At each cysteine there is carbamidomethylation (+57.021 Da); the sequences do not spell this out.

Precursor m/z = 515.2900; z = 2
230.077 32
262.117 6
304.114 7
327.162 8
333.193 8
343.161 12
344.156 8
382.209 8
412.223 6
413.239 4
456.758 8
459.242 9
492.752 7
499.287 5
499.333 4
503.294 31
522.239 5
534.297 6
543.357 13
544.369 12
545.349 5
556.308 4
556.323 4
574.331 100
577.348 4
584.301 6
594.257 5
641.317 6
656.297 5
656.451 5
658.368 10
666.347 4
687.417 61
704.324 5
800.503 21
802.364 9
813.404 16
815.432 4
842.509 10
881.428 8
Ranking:
- NDLLAGIASR | almost certain
PTMs: none
Calculated monoisotopic mass: 1028.5615 Da
Intensity explained: 58%
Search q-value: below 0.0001
Source protein: Outer membrane receptor for ferrienterochelin and colicins (SAMN05444388_108106, A0A1M5RDD6)
Protein positions: 400-409
Protein's organism: Flavobacterium johnsoniae
Measured neutral mass: 1028.565 Da
Order not fixed by the main ion series: N1-D2, A8-R10
Assigned peaks:
- y6, 574.331
- y7, 687.417
- b2, 230.077
- y5, 503.294
- y8, 800.503
- b3, 343.161
- y3, 333.193
- b6, 584.301
- internal DLLA, 413.239
- a6, 556.308
- y6-H2O, 556.323

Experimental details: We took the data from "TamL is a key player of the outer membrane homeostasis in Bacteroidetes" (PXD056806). Material from Flavobacterium johnsoniae was analysed. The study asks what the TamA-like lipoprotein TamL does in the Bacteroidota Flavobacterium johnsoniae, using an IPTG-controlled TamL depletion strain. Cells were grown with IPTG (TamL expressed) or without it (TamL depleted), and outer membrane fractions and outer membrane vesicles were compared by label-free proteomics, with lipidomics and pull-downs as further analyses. Sample conditions: medium: CYE medium. Cleaved with trypsin. Acquired on timsTOF Pro.